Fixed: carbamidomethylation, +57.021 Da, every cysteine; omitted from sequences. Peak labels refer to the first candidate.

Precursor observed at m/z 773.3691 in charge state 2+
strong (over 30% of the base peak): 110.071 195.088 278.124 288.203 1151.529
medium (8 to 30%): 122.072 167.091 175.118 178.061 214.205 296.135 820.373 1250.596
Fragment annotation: immonium H (110.07), a2 (167.09), y1 (175.12), b2 (195.09), b3-18 (278.12), y2 (288.20), b3 (296.14), y11 (1151.53), y12 (1250.60)
Putative peptide: GHTVASASTMEADLR
Est. probability: 90%
Other contenders: none
Modifications: none
Elemental formula: C62H104N20O24S
Mass error: -1.1 ppm
Matched intensity: 86%
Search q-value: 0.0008

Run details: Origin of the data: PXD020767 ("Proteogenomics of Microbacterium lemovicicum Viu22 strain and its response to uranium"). This sample is of Microbacterium sp. LEw-1055 origin. The sample: strain: Viu22. Proteins were proteolysed with trypsin. MS/MS acquired on Q Exactive HF.